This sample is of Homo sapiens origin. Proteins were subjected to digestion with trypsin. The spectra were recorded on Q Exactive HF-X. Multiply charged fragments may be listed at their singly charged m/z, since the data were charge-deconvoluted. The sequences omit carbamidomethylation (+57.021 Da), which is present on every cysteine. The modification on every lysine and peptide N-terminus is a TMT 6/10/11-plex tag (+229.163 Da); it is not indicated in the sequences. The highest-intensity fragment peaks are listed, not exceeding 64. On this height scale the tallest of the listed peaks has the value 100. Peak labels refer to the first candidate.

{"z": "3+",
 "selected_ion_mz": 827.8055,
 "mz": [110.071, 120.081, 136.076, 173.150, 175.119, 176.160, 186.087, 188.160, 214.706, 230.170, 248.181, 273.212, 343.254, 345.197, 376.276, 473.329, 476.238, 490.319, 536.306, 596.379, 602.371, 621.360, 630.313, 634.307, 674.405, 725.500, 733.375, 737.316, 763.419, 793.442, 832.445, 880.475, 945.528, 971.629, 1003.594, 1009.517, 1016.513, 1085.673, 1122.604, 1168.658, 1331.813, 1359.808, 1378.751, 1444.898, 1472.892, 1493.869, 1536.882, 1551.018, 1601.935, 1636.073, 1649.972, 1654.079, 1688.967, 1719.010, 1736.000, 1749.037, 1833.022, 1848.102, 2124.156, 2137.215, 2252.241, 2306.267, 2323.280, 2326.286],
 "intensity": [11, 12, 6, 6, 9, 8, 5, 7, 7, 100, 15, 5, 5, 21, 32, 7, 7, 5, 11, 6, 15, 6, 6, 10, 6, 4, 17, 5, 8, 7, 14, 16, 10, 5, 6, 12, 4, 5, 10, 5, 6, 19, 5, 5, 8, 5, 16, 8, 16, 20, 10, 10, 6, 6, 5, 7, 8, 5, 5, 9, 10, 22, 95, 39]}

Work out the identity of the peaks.
y1 376.276, y2 536.306, y5 793.442, y6 880.475, y7 1009.517, y8 1122.604, y10 1536.882, y11 1649.972, y12 1749.037, y13 1848.102, y15++ 1003.594, y16 2137.215, b1 345.197, b2 476.238, b4 634.307, b5 733.375, b6 832.445, b7 945.528, b9 1359.808, b10 1472.892, b11 1601.935, b12 1688.967, b14 1833.022, a9 1331.813, a10 1444.898, tag ion 230.170

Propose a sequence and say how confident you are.
DMGTVVLGKLESGSICK [very high, 99%]

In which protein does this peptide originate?
Eukaryotic peptide chain release factor GTP-binding subunit ERF3A (GSPT1, P15170), residues 312 to 328.